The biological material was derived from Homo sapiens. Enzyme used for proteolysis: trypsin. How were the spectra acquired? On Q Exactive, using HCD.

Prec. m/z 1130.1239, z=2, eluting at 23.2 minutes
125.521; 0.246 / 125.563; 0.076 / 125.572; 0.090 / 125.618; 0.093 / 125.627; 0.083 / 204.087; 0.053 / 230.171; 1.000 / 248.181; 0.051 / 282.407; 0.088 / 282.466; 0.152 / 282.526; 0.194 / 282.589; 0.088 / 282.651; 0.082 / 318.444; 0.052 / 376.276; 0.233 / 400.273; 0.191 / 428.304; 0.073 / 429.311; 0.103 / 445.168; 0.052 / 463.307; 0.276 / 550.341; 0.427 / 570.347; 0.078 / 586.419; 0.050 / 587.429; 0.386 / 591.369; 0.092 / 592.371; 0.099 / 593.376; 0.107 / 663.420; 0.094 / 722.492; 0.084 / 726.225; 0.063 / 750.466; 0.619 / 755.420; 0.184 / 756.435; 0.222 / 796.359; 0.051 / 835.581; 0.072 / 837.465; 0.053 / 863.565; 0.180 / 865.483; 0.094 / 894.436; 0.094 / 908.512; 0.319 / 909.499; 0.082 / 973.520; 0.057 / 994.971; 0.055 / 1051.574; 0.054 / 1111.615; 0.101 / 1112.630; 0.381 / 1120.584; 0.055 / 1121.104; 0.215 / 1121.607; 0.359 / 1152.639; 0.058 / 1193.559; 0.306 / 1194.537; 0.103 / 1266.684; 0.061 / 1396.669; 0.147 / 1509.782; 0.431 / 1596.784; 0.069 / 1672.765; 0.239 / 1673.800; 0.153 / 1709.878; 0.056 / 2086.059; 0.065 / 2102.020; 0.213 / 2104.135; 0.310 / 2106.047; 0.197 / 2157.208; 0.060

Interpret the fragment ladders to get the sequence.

A neutral mass of 2258.233 Da follows from the precursor at m/z 1130.1239 with charge 2+.

y series, reading in from the C-terminus, initial value water plus a proton (19.018):
y1 376.276: +357.258 = K(+229.16)
y2 463.307: +87.031 = S
y3 550.341: +87.034 = S
y4 663.420: +113.079 = L/I
y5 750.466: +87.046 = S
y6 865.483: +115.017 = D
y ion 1396.669: +531.186 = an unread stretch
End of the y ladder to MH+: 862.57 = an unread stretch

b ions in order from the N-terminus, measured from a proton (1.007):
b1 587.429: +586.422 = K(+229.16) with the terminal +229.16
b3 863.565: +276.136 = a gap (could be L/I + Y, in either order)
b5 1152.639: +289.074 = a gap (could be C(+57.02) + E, in either order)
b6 1266.684: +114.045 = N
b8 1509.782: +243.098 = a gap (could be D + Q, or E + N, or G + W, in either order)
b10 1709.878: +200.096 = a gap (could be A + E, in either order)
Spacing between the final b ion and MH+ minus water: 531.35 = an unread stretch

Across the two ladders, b 1266.684 to the complement of y 865.483: 128.08 = Q

What the steps support is (tmt)-K(tmt)(276.136 Da)(289.074 Da)NQDSLSSK(tmt); they leave the rest open. L stands for leucine or isoleucine, which have the same mass.

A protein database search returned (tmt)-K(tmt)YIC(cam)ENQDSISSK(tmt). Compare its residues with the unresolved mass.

Gap 276.136 -> YI (276.147)
Gap 289.074 -> C(cam)E (289.073)
Peptide mass: 2258.219 Da (calculated).

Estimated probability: 99%
Peak annotations:
intact tag	230.17
y1	376.28
NQDS internal	445.17
y2	463.31
y3	550.34
b1	587.43
y4	663.42
a2	722.49
y5	750.47
a3	835.58
b3	863.57
y6	865.48
parent-H2O 2+	1121.10
parent-NH3 2+	1121.61
b5	1152.64
b6	1266.68
y10	1396.67
b8	1509.78
b9	1596.78
b10	1709.88